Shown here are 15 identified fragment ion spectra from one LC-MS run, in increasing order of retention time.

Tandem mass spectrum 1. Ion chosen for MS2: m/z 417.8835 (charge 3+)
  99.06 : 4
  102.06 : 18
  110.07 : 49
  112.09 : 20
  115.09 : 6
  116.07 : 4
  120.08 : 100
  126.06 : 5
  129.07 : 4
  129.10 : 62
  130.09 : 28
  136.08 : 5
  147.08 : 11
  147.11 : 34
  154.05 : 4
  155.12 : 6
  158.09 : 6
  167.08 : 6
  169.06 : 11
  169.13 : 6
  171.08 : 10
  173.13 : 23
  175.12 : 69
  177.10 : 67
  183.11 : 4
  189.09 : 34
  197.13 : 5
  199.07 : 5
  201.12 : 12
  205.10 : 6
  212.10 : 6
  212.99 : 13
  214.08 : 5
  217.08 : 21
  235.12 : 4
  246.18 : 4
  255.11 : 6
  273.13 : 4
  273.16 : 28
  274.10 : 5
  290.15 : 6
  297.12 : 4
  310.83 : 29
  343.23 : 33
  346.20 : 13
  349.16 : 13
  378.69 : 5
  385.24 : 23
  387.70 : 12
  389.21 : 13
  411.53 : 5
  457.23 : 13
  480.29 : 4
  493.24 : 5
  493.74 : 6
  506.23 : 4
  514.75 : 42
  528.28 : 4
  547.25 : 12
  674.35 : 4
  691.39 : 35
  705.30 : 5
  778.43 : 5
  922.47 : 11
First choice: LSEGSSPNHPVK, probability 99%
Calculated monoisotopic mass: 1250.6255 Da
Bond coverage: 8 of 11
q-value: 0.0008
Protein: 6-phosphogluconate dehydrogenase NADP-binding domain-containing protein (DPMN_111178, A0A9D4KED9)
Fragment ions: 147.11 [y1+ +K] | 246.18 [y2+ +V] | 343.23 [y3+ +P] | 480.29 [y4+ +H] | 691.39 [y6+ +PN] | 346.20 [y6++] | 778.43 [y7+ +S] | 922.47 [y9+ +GS] | 201.12 [b2+ +LS] | 129.10 [y1-H2O+] | 130.09 [y1-NH3+] | 183.11 [b2-H2O+] | 173.13 [a2+] | 274.10 [SEG internal] | 349.16 [PNH internal] | 102.06 [imm. E] | 110.07 [imm. H]

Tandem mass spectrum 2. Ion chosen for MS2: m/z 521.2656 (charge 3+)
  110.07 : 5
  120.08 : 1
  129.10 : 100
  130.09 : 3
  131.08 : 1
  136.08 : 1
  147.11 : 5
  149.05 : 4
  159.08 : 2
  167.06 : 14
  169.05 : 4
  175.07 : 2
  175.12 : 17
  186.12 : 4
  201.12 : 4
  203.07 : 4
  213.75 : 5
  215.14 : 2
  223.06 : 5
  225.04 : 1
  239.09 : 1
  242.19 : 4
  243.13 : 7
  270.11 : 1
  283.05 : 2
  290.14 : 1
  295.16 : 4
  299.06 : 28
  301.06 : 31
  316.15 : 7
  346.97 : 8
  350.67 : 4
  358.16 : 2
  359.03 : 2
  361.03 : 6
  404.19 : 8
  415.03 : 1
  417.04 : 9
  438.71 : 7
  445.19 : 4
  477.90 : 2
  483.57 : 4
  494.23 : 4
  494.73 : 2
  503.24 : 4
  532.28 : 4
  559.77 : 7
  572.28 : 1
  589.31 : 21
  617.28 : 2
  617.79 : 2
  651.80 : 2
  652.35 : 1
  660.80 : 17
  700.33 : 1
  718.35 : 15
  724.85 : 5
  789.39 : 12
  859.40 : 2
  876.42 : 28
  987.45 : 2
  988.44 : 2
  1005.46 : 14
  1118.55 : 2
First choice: LKSDLESAEGKNDR, probability 99%
Calculated monoisotopic mass: 1560.7744 Da
Bond coverage: 13 of 13
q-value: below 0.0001
Protein: Myosin motor domain-containing protein (DPMN_000729, A0A9D4MHX9)
Fragment ions: 175.12 [y1+ +R] | 290.14 [y2+ +D] | 404.19 [y3+ +N] | 532.28 [y4+ +K] | 589.31 [y5+ +G] | 295.16 [y5++] | 718.35 [y6+ +E] | 789.39 [y7+ +A] | 876.42 [y8+ +S] | 438.71 [y8++] | 1005.46 [y9+ +E] | 503.24 [y9++] | 1118.55 [y10+ +L] | 559.77 [y10++] | 617.28 [y11++ +D] | 660.80 [y12++ +S] | 724.85 [y13++ +K] | 483.57 [y13+++] | 242.19 [b2+ +LK] | 572.28 [y5-NH3+] | 700.33 [y6-H2O+] | 350.67 [y6-H2O++] | 859.40 [y8-NH3+] | 987.45 [y9-H2O+] | 988.44 [y9-NH3+] | 494.23 [y9-H2O++] | 494.73 [y9-NH3++] | 651.80 [y12-H2O++] | 131.08 [SA-CO internal] | 159.08 [SA internal] | 175.07 [SD-CO internal] | 186.12 [GK internal] | 203.07 [SD internal] | 215.14 [LE-CO internal] | 243.13 [LE internal] | 316.15 [SDL internal] | 358.16 [DLE internal] | 445.19 [SDLE internal]

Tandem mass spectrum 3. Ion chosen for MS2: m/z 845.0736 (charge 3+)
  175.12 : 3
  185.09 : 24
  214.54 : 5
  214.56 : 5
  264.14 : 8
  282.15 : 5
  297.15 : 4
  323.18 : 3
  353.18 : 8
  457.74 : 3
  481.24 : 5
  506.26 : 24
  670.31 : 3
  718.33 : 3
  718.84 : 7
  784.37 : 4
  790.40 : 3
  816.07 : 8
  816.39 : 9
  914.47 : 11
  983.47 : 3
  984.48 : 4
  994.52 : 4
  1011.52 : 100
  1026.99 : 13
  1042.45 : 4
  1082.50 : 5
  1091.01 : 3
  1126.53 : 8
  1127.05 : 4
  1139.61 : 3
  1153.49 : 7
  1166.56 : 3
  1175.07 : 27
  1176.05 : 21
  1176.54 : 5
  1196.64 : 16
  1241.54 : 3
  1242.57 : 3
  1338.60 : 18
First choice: SPPAQSGNSETGSHGKPPAEVTNQR, probability 90%
Calculated monoisotopic mass: 2532.1953 Da
Bond coverage: 11 of 24
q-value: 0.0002
Protein: RRM domain-containing protein (DPMN_076466, A0A9D4BQJ2)
Fragment ions: 175.12 [y1+ +R] | 914.47 [y8+] | 457.74 [y8++] | 1011.52 [y9+ +P] | 506.26 [y9++] | 1139.61 [y10+ +K] | 1196.64 [y11+ +G] | 983.47 [y19++] | 1026.99 [y20++ +S] | 1091.01 [y21++ +Q] | 1126.53 [y22++ +A] | 1175.07 [y23++ +P] | 816.07 [y24+++ +P] | 185.09 [b2+ +SP] | 282.15 [b3+ +P] | 353.18 [b4+ +A] | 481.24 [b5+ +Q] | 1082.50 [y21-NH3++] | 1166.56 [y23-NH3++] | 264.14 [b3-H2O+] | 297.15 [PAQ internal] | 323.18 [HGK internal]

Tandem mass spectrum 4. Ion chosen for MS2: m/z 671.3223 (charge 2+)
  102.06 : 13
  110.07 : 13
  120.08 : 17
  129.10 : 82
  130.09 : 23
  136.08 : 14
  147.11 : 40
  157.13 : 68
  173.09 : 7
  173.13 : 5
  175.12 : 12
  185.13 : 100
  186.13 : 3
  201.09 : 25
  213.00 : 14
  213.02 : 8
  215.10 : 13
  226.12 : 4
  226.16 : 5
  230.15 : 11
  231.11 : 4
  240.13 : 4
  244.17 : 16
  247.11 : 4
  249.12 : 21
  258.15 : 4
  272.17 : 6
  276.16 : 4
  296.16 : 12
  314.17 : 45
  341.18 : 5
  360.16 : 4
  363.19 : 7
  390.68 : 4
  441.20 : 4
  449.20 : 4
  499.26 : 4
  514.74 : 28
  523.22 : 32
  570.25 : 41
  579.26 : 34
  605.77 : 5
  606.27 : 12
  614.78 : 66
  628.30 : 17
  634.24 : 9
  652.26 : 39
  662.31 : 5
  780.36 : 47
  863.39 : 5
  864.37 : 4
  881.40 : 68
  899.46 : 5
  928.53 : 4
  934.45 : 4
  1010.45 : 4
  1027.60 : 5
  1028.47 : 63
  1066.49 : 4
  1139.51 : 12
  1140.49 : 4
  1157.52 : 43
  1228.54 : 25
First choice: IAEFTKEC[+57.0215]SEK, probability 99%
Calculated monoisotopic mass: 1340.6282 Da
Bond coverage: 10 of 10
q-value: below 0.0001
Fragment ions: 147.11 [y1+ +K] | 276.16 [y2+ +E] | 363.19 [y3+ +S] | 523.22 [y4+ +C[+57.0215]] | 652.26 [y5+ +E] | 780.36 [y6+ +K] | 390.68 [y6++] | 881.40 [y7+ +T] | 441.20 [y7++] | 1028.47 [y8+ +F] | 514.74 [y8++] | 1157.52 [y9+ +E] | 579.26 [y9++] | 1228.54 [y10+ +A] | 614.78 [y10++] | 185.13 [b2+ +IA] | 314.17 [b3+ +E] | 1066.49 [b9+] | 129.10 [y1-H2O+] | 130.09 [y1-NH3+] | 258.15 [y2-H2O+] | 634.24 [y5-H2O+] | 863.39 [y7-H2O+] | 864.37 [y7-NH3+] | 1010.45 [y8-H2O+] | 1139.51 [y9-H2O+] | 1140.49 [y9-NH3+] | 570.25 [y9-H2O++] | 605.77 [y10-H2O++] | 606.27 [y10-NH3++] | 296.16 [b3-H2O+] | 157.13 [a2+] | 662.31 [precursor-H2O++] | 173.09 [AE-CO internal] | 201.09 [AE internal] | 230.15 [TK internal] | 231.11 [FT-H2O internal] | 249.12 [FT internal] | 449.20 [AEFT internal] | 102.06 [imm. E] | 120.08 [imm. F] | 186.13 [b2+ M+1]

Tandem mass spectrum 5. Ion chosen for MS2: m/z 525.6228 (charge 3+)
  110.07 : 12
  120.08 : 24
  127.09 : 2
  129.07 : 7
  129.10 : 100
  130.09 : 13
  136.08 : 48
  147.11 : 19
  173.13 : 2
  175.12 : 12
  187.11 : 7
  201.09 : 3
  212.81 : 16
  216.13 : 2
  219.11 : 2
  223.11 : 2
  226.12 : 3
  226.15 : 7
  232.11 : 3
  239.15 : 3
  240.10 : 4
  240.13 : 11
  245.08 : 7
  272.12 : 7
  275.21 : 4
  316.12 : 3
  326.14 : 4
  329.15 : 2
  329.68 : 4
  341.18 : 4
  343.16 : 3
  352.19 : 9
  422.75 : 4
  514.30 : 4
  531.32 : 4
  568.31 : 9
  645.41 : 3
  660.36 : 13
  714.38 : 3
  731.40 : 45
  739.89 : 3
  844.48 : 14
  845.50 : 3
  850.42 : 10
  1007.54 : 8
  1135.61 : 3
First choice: PKDVGAYLAEQQKK, probability 99%
Calculated monoisotopic mass: 1573.8464 Da
Bond coverage: 10 of 13
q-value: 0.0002
Protein: 26S proteasome non-ATPase regulatory subunit 13 (DPMN_040898, A0A9D4CXK3)
Fragment ions: 147.11 [y1+ +K] | 275.21 [y2+ +K] | 531.32 [y4+ +QQ] | 660.36 [y5+ +E] | 731.40 [y6+ +A] | 844.48 [y7+ +L] | 422.75 [y7++] | 1007.54 [y8+ +Y] | 1135.61 [y10+ +GA] | 226.15 [b2+ +PK] | 341.18 [b3+ +D] | 568.31 [b6+ +VGA] | 129.10 [y1-H2O+] | 130.09 [y1-NH3+] | 514.30 [y4-NH3+] | 714.38 [y6-NH3+] | 240.13 [b5-H2O++] | 129.07 [GA internal] | 201.09 [AE internal] | 272.12 [DVG internal] | 329.15 [AEQ internal] | 343.16 [DVGA internal] | 136.08 [imm. Y]

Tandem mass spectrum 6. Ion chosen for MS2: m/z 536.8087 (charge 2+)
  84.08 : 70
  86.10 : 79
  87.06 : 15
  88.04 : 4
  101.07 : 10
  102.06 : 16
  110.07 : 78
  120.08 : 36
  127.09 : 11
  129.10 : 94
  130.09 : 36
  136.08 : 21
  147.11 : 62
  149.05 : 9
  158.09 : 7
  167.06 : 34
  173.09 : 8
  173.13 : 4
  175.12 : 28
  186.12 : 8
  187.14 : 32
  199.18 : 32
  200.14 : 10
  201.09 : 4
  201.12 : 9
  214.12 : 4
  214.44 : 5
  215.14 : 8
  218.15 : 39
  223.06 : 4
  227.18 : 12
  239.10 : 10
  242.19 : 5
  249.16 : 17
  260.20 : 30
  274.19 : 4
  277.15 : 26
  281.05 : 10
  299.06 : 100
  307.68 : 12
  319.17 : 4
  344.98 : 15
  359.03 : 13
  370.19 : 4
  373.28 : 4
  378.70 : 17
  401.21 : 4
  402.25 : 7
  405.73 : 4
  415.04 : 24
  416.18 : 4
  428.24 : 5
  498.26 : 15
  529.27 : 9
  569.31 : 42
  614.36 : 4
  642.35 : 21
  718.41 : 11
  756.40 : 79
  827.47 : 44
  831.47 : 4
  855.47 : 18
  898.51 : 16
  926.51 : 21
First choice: SGRDLINVAK, probability 99%
Calculated monoisotopic mass: 1071.6037 Da
Bond coverage: 5 of 9
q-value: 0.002
Protein: rRNA 2'-O-methyltransferase fibrillarin (DPMN_058230, A0A9D4HF98)
Fragment ions: 147.11 [y1+ +K] | 218.15 [y2+ +A] | 529.27 [b5+] | 642.35 [b6+ +I] | 756.40 [b7+ +N] | 378.70 [b7++] | 855.47 [b8+ +V] | 428.24 [b8++] | 926.51 [b9+ +A] | 129.10 [y1-H2O+] | 130.09 [y1-NH3+] | 200.14 [y2-H2O+] | 201.12 [y2-NH3+] | 370.19 [b7-NH3++] | 614.36 [a6+] | 827.47 [a8+] | 898.51 [a9+] | 84.08 [imm. K-NH3] | 86.10 [imm. L/I] | 87.06 [imm. N] | 88.04 [imm. D]

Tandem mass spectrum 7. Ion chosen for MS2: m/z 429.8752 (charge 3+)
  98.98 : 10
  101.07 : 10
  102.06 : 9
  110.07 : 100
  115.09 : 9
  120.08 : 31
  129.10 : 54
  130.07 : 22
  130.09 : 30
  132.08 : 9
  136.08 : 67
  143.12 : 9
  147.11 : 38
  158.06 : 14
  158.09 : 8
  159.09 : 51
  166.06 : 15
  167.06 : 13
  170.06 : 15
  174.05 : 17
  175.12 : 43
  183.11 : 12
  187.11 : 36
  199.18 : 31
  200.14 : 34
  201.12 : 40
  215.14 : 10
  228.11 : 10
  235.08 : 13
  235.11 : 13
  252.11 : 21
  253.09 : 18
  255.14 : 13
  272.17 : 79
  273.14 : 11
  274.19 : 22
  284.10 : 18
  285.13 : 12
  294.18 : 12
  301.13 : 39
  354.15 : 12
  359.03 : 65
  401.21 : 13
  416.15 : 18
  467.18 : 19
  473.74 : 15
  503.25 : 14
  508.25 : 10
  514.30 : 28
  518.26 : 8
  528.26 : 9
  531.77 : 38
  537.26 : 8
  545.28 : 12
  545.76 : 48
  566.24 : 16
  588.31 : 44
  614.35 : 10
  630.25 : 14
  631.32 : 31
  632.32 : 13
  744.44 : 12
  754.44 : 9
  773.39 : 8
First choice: YHDVDINHFK, probability 99%
Calculated monoisotopic mass: 1286.6044 Da
Bond coverage: 7 of 9
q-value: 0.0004
Fragment ions: 147.11 [y1+ +K] | 294.18 [y2+ +F] | 545.28 [y4+ +NH] | 773.39 [y6+ +DI] | 301.13 [b2+ +YH] | 416.15 [b3+ +D] | 630.25 [b5+ +VD] | 129.10 [y1-H2O+] | 130.09 [y1-NH3+] | 528.26 [y4-NH3+] | 273.14 [a2+] | 110.07 [imm. H] | 120.08 [imm. F] | 136.08 [imm. Y]

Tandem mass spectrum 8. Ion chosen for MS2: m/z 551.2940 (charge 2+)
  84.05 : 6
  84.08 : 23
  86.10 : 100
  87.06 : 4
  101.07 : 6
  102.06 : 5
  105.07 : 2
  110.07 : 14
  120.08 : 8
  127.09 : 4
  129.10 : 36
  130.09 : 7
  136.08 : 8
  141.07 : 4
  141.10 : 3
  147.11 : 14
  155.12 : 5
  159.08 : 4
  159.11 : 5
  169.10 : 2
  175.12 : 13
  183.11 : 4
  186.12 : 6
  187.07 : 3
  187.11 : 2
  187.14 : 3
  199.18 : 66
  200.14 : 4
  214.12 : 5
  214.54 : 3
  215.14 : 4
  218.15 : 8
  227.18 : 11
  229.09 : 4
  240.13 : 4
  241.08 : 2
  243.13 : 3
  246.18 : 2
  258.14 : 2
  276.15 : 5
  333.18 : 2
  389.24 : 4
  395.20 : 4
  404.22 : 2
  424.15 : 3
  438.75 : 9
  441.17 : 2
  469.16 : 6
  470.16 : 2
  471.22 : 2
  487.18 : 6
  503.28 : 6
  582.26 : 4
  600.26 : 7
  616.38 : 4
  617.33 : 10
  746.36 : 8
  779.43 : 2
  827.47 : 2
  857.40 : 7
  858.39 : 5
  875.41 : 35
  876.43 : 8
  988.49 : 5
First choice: LIEENNIEK, probability 99%
Calculated monoisotopic mass: 1100.5714 Da
Bond coverage: 8 of 8
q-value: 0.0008
Protein: Inositol polyphosphate-related phosphatase domain-containing protein (DPMN_012934, A0A9D4N6F7)
Fragment ions: 147.11 [y1+ +K] | 276.15 [y2+ +E] | 389.24 [y3+ +I] | 503.28 [y4+ +N] | 617.33 [y5+ +N] | 746.36 [y6+ +E] | 875.41 [y7+ +E] | 988.49 [y8+ +I] | 227.18 [b2+ +LI] | 129.10 [y1-H2O+] | 130.09 [y1-NH3+] | 258.14 [y2-H2O+] | 857.40 [y7-H2O+] | 858.39 [y7-NH3+] | 199.18 [a2+] | 215.14 [IE-CO internal] | 229.09 [NN internal] | 243.13 [IE internal] | 471.22 [ENNI internal] | 487.18 [EENN internal] | 84.05 [imm. E-H2O] | 84.08 [imm. K-NH3] | 86.10 [imm. L/I] | 87.06 [imm. N] | 102.06 [imm. E]

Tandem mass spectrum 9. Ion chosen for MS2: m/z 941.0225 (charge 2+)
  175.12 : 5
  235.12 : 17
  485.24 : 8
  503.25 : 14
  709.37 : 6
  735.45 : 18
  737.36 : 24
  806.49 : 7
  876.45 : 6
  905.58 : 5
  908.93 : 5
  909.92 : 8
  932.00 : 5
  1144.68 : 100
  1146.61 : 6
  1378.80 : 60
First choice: KASSEPHPAAVAPVAPVPR, probability 90%
Calculated monoisotopic mass: 1880.0268 Da
Bond coverage: 5 of 18
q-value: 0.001
Fragment ions: 175.12 [y1+ +R] | 735.45 [y7+] | 806.49 [y8+ +A] | 1144.68 [y12+] | 1378.80 [y14+ +PH] | 503.25 [b5+] | 737.36 [b7+ +PH] | 485.24 [b5-H2O+] | 709.37 [a7+] | 932.00 [precursor-H2O++] | 235.12 [PH internal]

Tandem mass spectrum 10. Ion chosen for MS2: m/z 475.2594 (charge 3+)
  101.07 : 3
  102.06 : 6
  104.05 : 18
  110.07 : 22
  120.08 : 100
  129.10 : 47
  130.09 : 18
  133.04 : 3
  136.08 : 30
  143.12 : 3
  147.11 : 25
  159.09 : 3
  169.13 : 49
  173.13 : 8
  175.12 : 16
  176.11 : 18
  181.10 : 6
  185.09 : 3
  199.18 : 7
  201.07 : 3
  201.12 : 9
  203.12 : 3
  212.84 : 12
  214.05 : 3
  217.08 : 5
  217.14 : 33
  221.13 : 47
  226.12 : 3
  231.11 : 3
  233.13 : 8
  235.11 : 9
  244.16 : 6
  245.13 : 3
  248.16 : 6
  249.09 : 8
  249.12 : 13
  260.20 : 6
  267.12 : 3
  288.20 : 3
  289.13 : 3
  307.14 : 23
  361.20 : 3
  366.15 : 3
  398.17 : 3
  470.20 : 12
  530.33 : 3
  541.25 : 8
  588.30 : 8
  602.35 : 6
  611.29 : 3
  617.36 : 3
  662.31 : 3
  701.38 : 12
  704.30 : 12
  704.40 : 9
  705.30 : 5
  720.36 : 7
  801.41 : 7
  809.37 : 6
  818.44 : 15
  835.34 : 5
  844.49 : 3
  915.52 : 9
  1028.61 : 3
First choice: FTM[+15.9949]IANKENVLK, probability 99%
Calculated monoisotopic mass: 1422.7541 Da
Bond coverage: 7 of 11
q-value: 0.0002
Protein: Uncharacterized protein (DPMN_013757, A0A9D4S3Y4)
Fragment ions: 147.11 [y1+ +K] | 260.20 [y2+ +L] | 602.35 [y5+ +ENV] | 844.49 [y7+ +NK] | 915.52 [y8+ +A] | 1028.61 [y9+ +I] | 249.12 [b2+ +FT] | 129.10 [y1-H2O+] | 130.09 [y1-NH3+] | 231.11 [b2-H2O+] | 221.13 [a2+] | 102.06 [imm. E] | 104.05 [imm. M] | 120.08 [imm. F]

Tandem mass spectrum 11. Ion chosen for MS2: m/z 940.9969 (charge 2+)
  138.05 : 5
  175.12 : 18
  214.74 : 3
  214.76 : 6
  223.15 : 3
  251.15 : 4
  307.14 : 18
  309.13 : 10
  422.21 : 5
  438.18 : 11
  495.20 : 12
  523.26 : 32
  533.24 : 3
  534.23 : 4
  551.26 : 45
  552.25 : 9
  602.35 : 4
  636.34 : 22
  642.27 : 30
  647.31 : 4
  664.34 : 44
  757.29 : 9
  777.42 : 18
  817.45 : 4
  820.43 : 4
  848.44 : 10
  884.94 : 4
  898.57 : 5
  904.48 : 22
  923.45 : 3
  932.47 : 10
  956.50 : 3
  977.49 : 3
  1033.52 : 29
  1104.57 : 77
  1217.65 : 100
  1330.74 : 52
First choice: LENGHIIAESNTGTGLVR, probability 90%
Calculated monoisotopic mass: 1879.9752 Da
Bond coverage: 7 of 17
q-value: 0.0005
Protein: Laminin G domain-containing protein (DPMN_186673, A0A9D4I9K3)
Fragment ions: 175.12 [y1+ +R] | 817.45 [y8+] | 904.48 [y9+ +S] | 1033.52 [y10+ +E] | 1104.57 [y11+ +A] | 1217.65 [y12+ +I] | 1330.74 [y13+ +I] | 551.26 [b5+] | 664.34 [b6+ +I] | 777.42 [b7+ +I] | 977.49 [b9+ +AE] | 533.24 [b5-H2O+] | 534.23 [b5-NH3+] | 647.31 [b6-NH3+] | 523.26 [a5+] | 636.34 [a6+] | 932.47 [precursor-NH3++] | 223.15 [HI-CO internal] | 251.15 [HI internal] | 309.13 [NGH internal]

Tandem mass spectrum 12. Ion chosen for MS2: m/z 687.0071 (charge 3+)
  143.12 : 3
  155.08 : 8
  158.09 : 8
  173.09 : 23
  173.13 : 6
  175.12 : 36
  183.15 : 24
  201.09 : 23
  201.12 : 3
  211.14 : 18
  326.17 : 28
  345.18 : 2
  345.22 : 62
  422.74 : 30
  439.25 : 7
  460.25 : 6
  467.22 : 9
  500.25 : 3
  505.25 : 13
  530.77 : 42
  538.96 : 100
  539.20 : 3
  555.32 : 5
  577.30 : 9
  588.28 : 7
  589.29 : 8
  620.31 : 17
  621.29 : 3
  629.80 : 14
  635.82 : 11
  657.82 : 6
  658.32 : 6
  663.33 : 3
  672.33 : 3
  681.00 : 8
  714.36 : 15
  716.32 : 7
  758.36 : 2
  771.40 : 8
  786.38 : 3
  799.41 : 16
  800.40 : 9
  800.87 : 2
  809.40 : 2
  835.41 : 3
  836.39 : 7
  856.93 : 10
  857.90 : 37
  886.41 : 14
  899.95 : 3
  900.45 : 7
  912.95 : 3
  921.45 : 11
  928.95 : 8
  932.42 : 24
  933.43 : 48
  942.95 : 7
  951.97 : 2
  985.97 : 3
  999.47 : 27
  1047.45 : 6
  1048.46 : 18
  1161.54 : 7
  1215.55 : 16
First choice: AEEDGILRDTDRVEDGIR, probability 99%
Calculated monoisotopic mass: 2057.9978 Da
Bond coverage: 11 of 17
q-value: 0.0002
Protein: Vinculin (DPMN_012852, A0A9D4N7T8)
Fragment ions: 175.12 [y1+ +R] | 345.22 [y3+ +GI] | 460.25 [y4+ +D] | 589.29 [y5+ +E] | 422.74 [y7++ +RV] | 530.77 [y9++ +TD] | 588.28 [y10++ +D] | 577.30 [y15+++] | 620.31 [y16+++ +E] | 663.33 [y17+++ +E] | 201.09 [b2+ +AE] | 999.47 [b9+] | 1215.55 [b11+ +TD] | 857.90 [b15++] | 886.41 [b16++ +G] | 942.95 [b17++ +I] | 158.09 [y1-NH3+] | 657.82 [y11-NH3++] | 714.36 [y12-NH3++] | 799.41 [y14-NH3++] | 856.93 [y15-NH3++] | 921.45 [y16-NH3++] | 985.97 [y17-NH3++] | 173.09 [a2+] | 681.00 [precursor-H2O+++] | 500.25 [DRVE internal] | 658.32 [y11-NH3++ M+1]

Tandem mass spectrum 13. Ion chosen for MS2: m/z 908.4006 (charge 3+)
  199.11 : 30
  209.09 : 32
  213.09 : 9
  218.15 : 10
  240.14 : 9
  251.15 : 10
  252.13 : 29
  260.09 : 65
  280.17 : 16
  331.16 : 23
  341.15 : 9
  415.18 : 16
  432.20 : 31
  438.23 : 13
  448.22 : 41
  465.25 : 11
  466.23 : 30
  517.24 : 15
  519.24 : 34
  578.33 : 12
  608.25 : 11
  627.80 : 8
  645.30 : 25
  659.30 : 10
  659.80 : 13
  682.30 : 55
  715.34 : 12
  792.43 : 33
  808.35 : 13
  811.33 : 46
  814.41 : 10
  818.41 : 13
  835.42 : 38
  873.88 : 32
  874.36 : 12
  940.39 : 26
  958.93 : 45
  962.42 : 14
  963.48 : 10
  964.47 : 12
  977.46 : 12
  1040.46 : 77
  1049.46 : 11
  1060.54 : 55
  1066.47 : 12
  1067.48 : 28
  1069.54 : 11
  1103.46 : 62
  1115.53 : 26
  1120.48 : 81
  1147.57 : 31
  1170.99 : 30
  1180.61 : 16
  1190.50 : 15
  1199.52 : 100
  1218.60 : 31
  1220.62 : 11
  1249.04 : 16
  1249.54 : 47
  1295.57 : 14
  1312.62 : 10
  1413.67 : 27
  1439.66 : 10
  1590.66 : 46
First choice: EPVGTC[+57.0215]YVARPSSTDYEEYSPC[+57.0215]R, probability 90%
Calculated monoisotopic mass: 2722.1639 Da
Bond coverage: 14 of 22
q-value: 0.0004
Protein: Uncharacterized protein (DPMN_194590, A0A9D3Y6N1)
Fragment ions: 432.20 [y3+ +PC[+57.0215]R] | 519.24 [y4+ +S] | 682.30 [y5+ +Y] | 811.33 [y6+ +E] | 940.39 [y7+ +E] | 1103.46 [y8+ +Y] | 1590.66 [y13+] | 873.88 [y14++ +R] | 958.93 [y16++ +VA] | 1040.46 [y17++ +Y] | 1120.48 [y18++ +C[+57.0215]] | 1170.99 [y19++ +T] | 1199.52 [y20++ +G] | 1249.04 [y21++ +V] | 977.46 [b9+] | 415.18 [y3-NH3+] | 1190.50 [y20-H2O++] | 209.09 [b2-H2O+] | 466.23 [b5-H2O+] | 1115.53 [b10-H2O+] | 199.11 [a2+]

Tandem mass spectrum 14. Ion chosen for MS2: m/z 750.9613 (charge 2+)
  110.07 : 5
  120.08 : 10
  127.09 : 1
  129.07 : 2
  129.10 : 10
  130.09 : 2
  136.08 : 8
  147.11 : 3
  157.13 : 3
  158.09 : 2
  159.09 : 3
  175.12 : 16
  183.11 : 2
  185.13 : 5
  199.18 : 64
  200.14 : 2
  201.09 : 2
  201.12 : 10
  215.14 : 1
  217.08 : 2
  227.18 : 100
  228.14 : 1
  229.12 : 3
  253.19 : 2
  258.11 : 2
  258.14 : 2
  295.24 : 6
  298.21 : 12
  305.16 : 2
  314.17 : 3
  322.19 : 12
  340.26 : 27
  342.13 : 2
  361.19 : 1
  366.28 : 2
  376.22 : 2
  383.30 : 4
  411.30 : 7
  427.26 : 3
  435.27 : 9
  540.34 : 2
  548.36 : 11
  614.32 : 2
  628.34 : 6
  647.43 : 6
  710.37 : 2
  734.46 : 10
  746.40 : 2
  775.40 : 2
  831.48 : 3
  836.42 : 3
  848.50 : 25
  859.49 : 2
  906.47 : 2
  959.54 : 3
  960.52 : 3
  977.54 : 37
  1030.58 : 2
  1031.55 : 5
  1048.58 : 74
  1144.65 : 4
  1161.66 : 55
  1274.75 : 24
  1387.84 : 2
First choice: ILILAENSVLIFR, probability 99%
Calculated monoisotopic mass: 1499.9076 Da
Bond coverage: 12 of 12
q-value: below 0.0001
Protein: HSac2 domain-containing protein (DPMN_128953, A0A9D4H3U8)
Fragment ions: 175.12 [y1+ +R] | 322.19 [y2+ +F] | 435.27 [y3+ +I] | 548.36 [y4+ +L] | 647.43 [y5+ +V] | 734.46 [y6+ +S] | 848.50 [y7+ +N] | 977.54 [y8+ +E] | 1048.58 [y9+ +A] | 1161.66 [y10+ +L] | 1274.75 [y11+ +I] | 1387.84 [y12+ +L] | 227.18 [b2+ +IL] | 340.26 [b3+ +I] | 158.09 [y1-NH3+] | 305.16 [y2-NH3+] | 831.48 [y7-NH3+] | 959.54 [y8-H2O+] | 960.52 [y8-NH3+] | 1030.58 [y9-H2O+] | 1031.55 [y9-NH3+] | 1144.65 [y10-NH3+] | 199.18 [a2+] | 157.13 [LA-CO internal] | 185.13 [LA internal] | 201.09 [AE internal] | 298.21 [ILA internal] | 314.17 [LAE internal] | 411.30 [LILA internal] | 427.26 [ILAE internal] | 120.08 [imm. F]

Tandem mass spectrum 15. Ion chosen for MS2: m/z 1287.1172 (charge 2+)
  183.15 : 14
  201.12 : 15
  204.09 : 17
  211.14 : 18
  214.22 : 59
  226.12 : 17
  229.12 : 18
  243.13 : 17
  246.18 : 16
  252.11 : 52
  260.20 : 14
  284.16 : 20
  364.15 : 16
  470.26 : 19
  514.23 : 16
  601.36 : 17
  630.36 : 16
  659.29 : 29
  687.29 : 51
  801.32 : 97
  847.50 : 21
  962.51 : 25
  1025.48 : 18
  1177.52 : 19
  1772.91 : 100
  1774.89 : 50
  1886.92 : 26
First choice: DFTWHNPDLEQEVDFVQNIVK, probability 90%
Calculated monoisotopic mass: 2572.2234 Da
Bond coverage: 6 of 20
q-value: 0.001
Protein: Valine--tRNA ligase (DPMN_092184, A0A9D4R1F4)
Fragment ions: 246.18 [y2+ +VK] | 601.36 [y5+ +QNI] | 847.50 [y7+ +FV] | 1772.91 [y15+] | 1886.92 [y16+ +N] | 364.15 [b3+ +DFT] | 687.29 [b5+ +WH] | 801.32 [b6+ +N] | 659.29 [a5+] | 201.12 [DL-CO internal] | 229.12 [DL internal] | 243.13 [LE internal] | 252.11 [HN internal]

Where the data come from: Source species: Dreissena polymorpha. Proteogenomic study of zebra mussel hemolymph combining RNA-seq-derived protein databases with shotgun proteomics to discover immune proteins in hemocytes and plasma. Four hemolymph-derived protein samples were analysed. The sample was digested using trypsin. Instrument: Q Exactive.